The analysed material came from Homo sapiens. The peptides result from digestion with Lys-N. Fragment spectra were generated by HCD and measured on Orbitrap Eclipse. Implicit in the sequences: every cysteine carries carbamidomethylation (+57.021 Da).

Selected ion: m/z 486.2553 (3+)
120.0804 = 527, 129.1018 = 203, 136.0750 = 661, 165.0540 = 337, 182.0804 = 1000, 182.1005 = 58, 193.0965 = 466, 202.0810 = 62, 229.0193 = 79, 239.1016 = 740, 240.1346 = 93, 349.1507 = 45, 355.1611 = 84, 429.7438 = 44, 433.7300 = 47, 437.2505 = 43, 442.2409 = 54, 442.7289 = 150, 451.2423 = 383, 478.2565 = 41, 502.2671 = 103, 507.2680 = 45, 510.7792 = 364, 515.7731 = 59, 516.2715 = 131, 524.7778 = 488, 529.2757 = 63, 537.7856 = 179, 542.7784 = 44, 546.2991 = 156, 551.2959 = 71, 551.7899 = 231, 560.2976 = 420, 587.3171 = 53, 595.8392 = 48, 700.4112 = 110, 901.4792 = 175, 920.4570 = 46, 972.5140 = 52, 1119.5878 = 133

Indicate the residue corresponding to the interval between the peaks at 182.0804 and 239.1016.
The spacing of 57.0212 matches glycine (G), whose residue mass is 57.0215.

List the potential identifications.
KSRVTQSNFAVGY (prob. 99%)

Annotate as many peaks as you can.
F immonium (120.08); Y immonium (136.08); y1 (182.08); SN internal (202.08); y2 (239.10); SNF internal (349.15); b8-H2O++ (442.24); b8-NH3++ (442.73); b8++ (451.24); b9-H2O++ (515.77); b9-NH3++ (516.27); b9++ (524.78); b10-H2O++ (551.30); b10-NH3++ (551.79); b10++ (560.30); b6 (700.41); b8 (901.48); b10 (1119.59)

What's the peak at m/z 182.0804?
The ion y1 accounts for m/z 182.0804: the last residue (Y), charge 1+.

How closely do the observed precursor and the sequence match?
Against the calculated m/z of 486.2563, the error is -2.0 ppm.

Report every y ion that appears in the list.
y1 and y2.

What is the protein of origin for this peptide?
Non-selective voltage-gated ion channel VDAC1 (VDAC1, P21796), residues 161 to 173.